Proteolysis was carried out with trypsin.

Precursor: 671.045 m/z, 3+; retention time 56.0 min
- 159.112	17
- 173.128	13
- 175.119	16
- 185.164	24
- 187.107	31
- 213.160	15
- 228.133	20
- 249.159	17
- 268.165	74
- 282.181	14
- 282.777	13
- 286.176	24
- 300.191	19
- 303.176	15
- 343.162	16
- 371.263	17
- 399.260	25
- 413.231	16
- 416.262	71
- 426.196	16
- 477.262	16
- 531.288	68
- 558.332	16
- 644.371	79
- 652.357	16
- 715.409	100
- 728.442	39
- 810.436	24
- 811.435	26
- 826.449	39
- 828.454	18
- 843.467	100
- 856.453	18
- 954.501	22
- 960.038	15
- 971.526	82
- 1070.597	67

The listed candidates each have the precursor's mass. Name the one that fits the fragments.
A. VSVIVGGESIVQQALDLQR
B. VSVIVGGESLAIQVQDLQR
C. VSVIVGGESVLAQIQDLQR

Best fit: A

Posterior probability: 0.99
Fragment assignments: y1 175.119, y2 303.176, y3 416.262, y4 531.288, y5 644.371, y6 715.409, y7 843.467, y8 971.526, y9 1070.597, b2 187.107, b3 286.176, b4 399.260, y7-17 826.449, y7-18^2+ 413.231, y8-17 954.501, y8-18^2+ 477.262, b3-18 268.165, b9-18 810.436, a2 159.112, a4 371.263, internal-VI-28 185.164, internal-VI 213.160, internal-VQ 228.133, internal-SVI-18 282.181, internal-SVI 300.191, internal-VGGE 343.162